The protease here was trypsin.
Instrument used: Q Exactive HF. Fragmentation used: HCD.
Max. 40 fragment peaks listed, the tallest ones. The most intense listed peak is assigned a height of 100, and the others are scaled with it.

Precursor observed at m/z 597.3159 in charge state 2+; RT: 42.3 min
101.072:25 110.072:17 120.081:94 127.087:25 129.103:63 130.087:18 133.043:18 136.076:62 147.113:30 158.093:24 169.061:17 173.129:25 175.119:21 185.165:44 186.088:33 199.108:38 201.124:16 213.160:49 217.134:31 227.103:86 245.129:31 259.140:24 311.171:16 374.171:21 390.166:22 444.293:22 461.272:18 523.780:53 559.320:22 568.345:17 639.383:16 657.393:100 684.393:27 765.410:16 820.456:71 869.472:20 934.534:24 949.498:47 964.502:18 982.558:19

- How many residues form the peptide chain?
  10 residues long.

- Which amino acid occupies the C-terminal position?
  Lysine (K)

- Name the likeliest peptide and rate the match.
  FPEYPVNSIK - 99%

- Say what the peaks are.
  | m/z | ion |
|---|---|
| 120.081 | F immonium |
| 129.103 | y1-H2O |
| 130.087 | y1-NH3 |
| 136.076 | Y immonium |
| 147.113 | y1 |
| 173.129 | SI-CO internal |
| 199.108 | PE-CO internal |
| 201.124 | SI internal |
| 217.134 | a2 |
| 227.103 | PE internal |
| 245.129 | b2 |
| 311.171 | PVN internal |
| 374.171 | b3 |
| 390.166 | PEY internal |
| 461.272 | y4 |
| 523.780 | y9++ |
| 639.383 | y6-H2O |
| 657.393 | y6 |
| 820.456 | y7 |
| 949.498 | y8 |